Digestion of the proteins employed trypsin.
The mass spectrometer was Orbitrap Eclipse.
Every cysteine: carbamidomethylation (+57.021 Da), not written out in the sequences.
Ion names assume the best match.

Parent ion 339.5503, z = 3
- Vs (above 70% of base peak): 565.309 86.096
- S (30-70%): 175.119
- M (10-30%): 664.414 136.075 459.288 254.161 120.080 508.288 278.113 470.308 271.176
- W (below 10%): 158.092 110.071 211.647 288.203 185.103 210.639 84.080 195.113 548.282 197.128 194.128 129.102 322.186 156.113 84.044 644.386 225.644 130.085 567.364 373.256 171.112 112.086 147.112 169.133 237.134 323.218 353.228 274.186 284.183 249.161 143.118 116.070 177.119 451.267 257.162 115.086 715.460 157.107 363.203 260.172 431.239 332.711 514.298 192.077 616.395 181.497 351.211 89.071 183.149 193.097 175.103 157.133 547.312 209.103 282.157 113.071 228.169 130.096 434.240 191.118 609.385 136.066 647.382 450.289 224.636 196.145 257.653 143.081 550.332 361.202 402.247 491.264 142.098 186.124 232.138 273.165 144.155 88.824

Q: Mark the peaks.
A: imm(R-NH3) 112.086, y1-H2O 157.107, y1-NH3 158.092, a2 169.133, y1 175.119, b3 2+ 177.119, b2 197.128, b4 2+ 225.644, y2-NH3 257.162, y2 274.186, y5 2+ 284.183, y6 2+ 332.711, b3 353.228, y3 373.256, y7-NH3 2+ 402.247, y8 2+ 459.288, y4 470.308, y5-NH3 550.332, y5 567.364, a6 616.395, b6 644.386, y6-NH3 647.382, y6 664.414

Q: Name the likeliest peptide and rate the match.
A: VPRPPPVVR
Chance of being right: 99%
Alternative assignments: none in contention

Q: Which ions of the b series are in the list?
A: b2, b3, b4 and b6.

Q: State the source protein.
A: Uncharacterized protein (TGME49_239800, S8F4N2), residues 159 to 167.

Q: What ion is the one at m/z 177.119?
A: You are looking at b3 2+ at m/z 177.119, which corresponds to the first 3 residues (VPR), charge 2+.

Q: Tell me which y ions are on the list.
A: y1, y2, y3, y4, y5, y6 and y8.